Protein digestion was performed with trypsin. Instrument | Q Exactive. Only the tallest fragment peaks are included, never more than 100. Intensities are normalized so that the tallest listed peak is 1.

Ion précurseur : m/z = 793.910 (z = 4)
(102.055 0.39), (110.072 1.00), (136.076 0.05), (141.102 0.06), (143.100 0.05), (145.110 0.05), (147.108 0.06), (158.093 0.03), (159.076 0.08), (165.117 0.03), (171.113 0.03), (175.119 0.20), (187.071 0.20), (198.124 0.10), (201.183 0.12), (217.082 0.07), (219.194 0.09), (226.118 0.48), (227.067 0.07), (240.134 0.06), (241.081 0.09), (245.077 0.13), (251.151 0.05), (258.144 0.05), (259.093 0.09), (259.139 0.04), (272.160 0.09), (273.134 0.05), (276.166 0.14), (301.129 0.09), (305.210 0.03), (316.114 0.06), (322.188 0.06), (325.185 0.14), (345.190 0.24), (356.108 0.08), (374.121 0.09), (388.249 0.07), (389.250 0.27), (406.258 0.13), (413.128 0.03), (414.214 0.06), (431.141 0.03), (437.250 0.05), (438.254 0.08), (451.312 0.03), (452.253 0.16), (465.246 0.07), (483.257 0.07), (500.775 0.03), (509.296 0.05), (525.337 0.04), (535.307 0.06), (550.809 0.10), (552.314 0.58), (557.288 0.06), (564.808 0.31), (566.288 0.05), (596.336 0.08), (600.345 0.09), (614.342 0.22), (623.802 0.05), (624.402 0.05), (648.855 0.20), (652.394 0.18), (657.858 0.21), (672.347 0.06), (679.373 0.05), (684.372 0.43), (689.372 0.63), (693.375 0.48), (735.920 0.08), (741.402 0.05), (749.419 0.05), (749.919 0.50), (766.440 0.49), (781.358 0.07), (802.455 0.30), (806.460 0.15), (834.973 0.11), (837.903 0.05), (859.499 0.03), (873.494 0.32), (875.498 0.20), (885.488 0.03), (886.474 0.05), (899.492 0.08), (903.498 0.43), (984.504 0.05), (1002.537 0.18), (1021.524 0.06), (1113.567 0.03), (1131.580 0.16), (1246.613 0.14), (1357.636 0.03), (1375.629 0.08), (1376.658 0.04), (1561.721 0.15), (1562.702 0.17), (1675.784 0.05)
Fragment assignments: 102.055 (imm. E), 110.072 (imm. H), 136.076 (imm. Y), 158.093 (y1-17), 159.076 (int. SA), 171.113 (int. LG), 175.119 (y1), 187.071 (int. GE), 198.124 (int. PQ-28), 217.082 (int. ED-28), 226.118 (int. PQ), 227.067 (int. ED-18), 240.134 (int. VSA-18), 241.081 (int. EE-18), 245.077 (int. ED), 251.151 (int. LH), 258.144 (int. VSA), 259.093 (int. EE), 259.139 (y2-17), 272.160 (int. SAL), 273.134 (int. HY-28), 276.166 (y2), 301.129 (int. HY), 305.210 (cleaved tag), 316.114 (int. GEE), 322.188 (int. ALH), 325.185 (int. PQV), 345.190 (y5^2+), 356.108 (int. EED-18), 374.121 (int. EED), 389.250 (y3), 406.258 (b1), 414.214 (int. LHY), 431.141 (int. GEED), 437.250 (y7^2+), 452.253 (b5^2+), 483.257 (int. PQVSA), 500.775 (b6^2+), 525.337 (a2), 552.314 (y4), 557.288 (y9-18^2+), 564.808 (b7^2+), 566.288 (y9^2+), 596.336 (int. PQVSAL), 614.342 (b8^2+), 623.802 (y10^2+), 624.402 (a3), 648.855 (b9-18^2+), 652.394 (b3), 657.858 (b9^2+), 672.347 (y5-17), 684.372 (b10-18^2+), 689.372 (y5), 693.375 (b10^2+), 741.402 (b11-17^2+), 749.419 (b4-17), 749.919 (b11^2+), 766.440 (b4), 781.358 (y13^2+), 802.455 (y6), 806.460 (b12^2+), 834.973 (b13^2+), 837.903 (y14^2+), 873.494 (y7), 875.498 (a5), 885.488 (b5-18), 886.474 (b5-17), 899.492 (b14^2+), 903.498 (b5), 1002.537 (y8), 1021.524 (b16^2+), 1113.567 (y9-18), 1131.580 (y9), 1246.613 (y10), 1357.636 (y11-18), 1561.721 (y13)
Putative peptide: [iTRAQ8plex]-TFVNHPQVSALLGEEDEEALHYLTR, probability 99%
PTMs: an iTRAQ 8-plex tag on the N-terminus
Formula: C134[13C]7H218N37[15N]O45
Theoretical neutral mass: 3171.6143 Da
Intensity explained: 89%
Bonds covered: 23 of 24
Observed mass: 3171.611 Da
Peptide ends: one end was not made by the enzyme
Order not fixed by the main ion series: F2-V3